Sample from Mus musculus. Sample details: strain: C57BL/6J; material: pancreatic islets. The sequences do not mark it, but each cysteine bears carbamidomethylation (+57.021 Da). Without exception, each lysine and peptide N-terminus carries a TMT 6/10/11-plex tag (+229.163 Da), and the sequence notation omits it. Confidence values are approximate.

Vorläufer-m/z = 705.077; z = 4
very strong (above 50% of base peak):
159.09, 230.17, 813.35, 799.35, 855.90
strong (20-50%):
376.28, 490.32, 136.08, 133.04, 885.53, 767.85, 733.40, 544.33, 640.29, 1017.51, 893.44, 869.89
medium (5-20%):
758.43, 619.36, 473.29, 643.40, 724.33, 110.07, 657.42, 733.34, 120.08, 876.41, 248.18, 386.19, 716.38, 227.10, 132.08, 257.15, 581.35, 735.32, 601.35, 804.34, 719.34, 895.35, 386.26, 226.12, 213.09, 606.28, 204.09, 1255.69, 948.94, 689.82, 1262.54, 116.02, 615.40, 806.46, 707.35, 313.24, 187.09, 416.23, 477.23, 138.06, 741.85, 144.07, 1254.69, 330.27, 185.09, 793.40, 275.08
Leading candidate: SCEECLRN(deam)VSCLWCNENK, probability 99%
Monoisotopic mass: 2816.2756 Da; Bond coverage: 14 of 17; From protein: Pituitary tumor-transforming gene 1 protein-interacting protein (Pttg1ip, Q8R143); Position in protein: 44-61; Organism: Mus musculus; Observed mass: 2816.279 Da; Residues whose order the peaks leave open: S1-C2, L6-N8
Marked peaks: 133.04 immonium C(cam); 159.09 immonium W; 230.17 intact tag; 275.08 int(CN); 376.28 y1; 473.29 y2-NH3; 477.23 b2; 490.32 y2; 601.35 y3-H2O; 606.28 b3; 619.36 y3; 640.29 b8 2+; 689.82 b9 2+; 716.38 y4-NH3; 724.33 b10-H2O 2+; 733.34 b10 2+; 733.40 y4; 735.32 b4; 804.34 b11-H2O 2+; 813.35 b11 2+; 869.89 b12 2+; 876.41 y5-NH3; 893.44 y5; 895.35 b5; 1262.54 b8-NH3